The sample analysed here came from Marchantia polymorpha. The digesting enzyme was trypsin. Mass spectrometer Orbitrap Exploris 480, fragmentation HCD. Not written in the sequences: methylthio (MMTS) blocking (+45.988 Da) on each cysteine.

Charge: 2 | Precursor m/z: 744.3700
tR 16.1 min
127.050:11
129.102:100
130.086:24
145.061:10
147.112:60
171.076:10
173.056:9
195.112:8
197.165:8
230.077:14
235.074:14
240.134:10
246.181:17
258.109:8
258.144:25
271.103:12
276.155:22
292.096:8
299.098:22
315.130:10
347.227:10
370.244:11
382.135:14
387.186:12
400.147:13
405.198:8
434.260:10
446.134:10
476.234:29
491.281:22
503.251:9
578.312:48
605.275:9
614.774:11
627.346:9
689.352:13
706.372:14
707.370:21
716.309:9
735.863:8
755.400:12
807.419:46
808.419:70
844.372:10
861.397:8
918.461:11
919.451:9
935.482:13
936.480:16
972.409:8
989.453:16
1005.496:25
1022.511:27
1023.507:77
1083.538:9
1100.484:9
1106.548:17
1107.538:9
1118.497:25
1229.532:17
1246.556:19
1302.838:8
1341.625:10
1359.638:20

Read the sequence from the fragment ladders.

Precursor neutral mass is 1486.725 Da (m/z 744.3700, charge state 2+).

The y series is read from the C-terminus and starts from water plus a proton (19.018):
y1 147.112: +128.094 = K
y2 276.155: +129.043 = E
y3 405.198: +129.043 = E
y4 476.234: +71.036 = A
y5 605.275: +129.041 = E
y7 861.397: +256.122 = possibly Q + Q
y8 989.453: +128.056 = Q
y9 1118.497: +129.044 = E
y10 1246.556: +128.059 = Q
y11 1359.638: +113.082 = L/I
Delta (MH+ - last y): 128.09 = K

b-ion series, N-terminus onward, starting at 1.007 (a proton):
b? 370.244: +369.237 = a gap of unknown composition
b? 627.346: +257.102 = perhaps A + W, or E + Q (order unknown)
b? 755.400: +128.054 = Q
b? 1083.538: +328.138 = a gap of unknown composition
b? 1341.625: +258.087 = possibly E + E
From the final b ion to the full peptide (MH+, water subtracted): 128.10 = K

b 755.400 plus y 605.275 differs from the neutral mass plus two protons by 128.07 = Q

Match: KLQEQQQEAEEK, calculated mass 1486.726 Da. The steps do not tell L from I, so the letters chosen there are not shown by the ladders.

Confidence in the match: confident
Assigned peaks: y1 (147.112), y2 (276.155), y3 (405.198), y4 (476.234), y5 (605.275), y7 (861.397), y8 (989.453), y9 (1118.497), y10 (1246.556), y11 (1359.638), b3 (370.244), b5 (627.346), b6 (755.400), b9 (1083.538), b11 (1341.625), y1-H2O (129.102), y1-NH3 (130.086), y2-H2O (258.144), y3-H2O (387.186), y6-NH3 (716.309), y7-NH3 (844.372), y9-H2O (1100.484), y10-NH3 (1229.532), y10-H2O^2 (614.774), precursor-NH3^2 (735.863)